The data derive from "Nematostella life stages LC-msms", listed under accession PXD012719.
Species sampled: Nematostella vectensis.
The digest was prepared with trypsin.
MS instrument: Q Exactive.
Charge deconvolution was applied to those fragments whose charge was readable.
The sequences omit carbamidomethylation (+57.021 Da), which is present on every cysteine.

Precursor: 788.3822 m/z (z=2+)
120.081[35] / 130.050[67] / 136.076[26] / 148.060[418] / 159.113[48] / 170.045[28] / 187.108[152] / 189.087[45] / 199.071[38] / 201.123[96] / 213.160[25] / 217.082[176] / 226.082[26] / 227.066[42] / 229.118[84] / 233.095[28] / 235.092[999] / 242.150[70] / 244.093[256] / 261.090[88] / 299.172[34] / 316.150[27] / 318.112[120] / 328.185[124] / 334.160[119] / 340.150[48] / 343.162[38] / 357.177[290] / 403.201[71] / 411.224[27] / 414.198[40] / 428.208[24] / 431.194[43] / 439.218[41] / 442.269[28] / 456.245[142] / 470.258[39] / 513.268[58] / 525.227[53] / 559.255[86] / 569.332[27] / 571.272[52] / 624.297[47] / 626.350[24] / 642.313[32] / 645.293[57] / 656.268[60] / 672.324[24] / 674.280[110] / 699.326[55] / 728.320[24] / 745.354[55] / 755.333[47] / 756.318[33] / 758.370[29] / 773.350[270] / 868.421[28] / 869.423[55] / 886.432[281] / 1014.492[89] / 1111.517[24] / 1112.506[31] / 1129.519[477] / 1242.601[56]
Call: MEGLQDVIQDIVSE
P(correct): 99%
Modified residues: none | Chemical formula: C66H110N16O26S | Calculated mass: 1574.7498 Da | Share of listed intensity explained: 85% | Bond coverage: 12 of 13 | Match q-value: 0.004 | Protein: Vitellogenin (NEMVEDRAFT_v1g205229, A7S177) | Protein positions: 768-781 | Taxon: Nematostella vectensis | Peptide ends: one end was not made by the enzyme
Assigned peaks: 130.050 is y1-18, 148.060 is y1, 159.113 is VS-28 internal, 187.108 is VS internal, 201.123 is DI-28 internal, 213.160 is VI internal, 217.082 is y2-18, 229.118 is DI internal, 233.095 is a2, 235.092 is y2, 242.150 is LQ internal, 244.093 is QD internal, 261.090 is b2, 299.172 is GLQ internal, 316.150 is y3-18, 318.112 is b3, 328.185 is DVI internal, 334.160 is y3, 343.162 is QDV internal, 357.177 is LQD internal, 403.201 is a4, 414.198 is GLQD internal, 431.194 is b4, 456.245 is LQDV internal, 470.258 is IQDI internal, 559.255 is b5, 656.268 is b6-18, 672.324 is y6-18, 674.280 is b6, 745.354 is a7, 755.333 is b7-18, 756.318 is b7-17, 773.350 is b7, 868.421 is b8-18, 886.432 is b8, 1014.492 is b9, 1111.517 is b10-18, 1129.519 is b10, 1242.601 is b11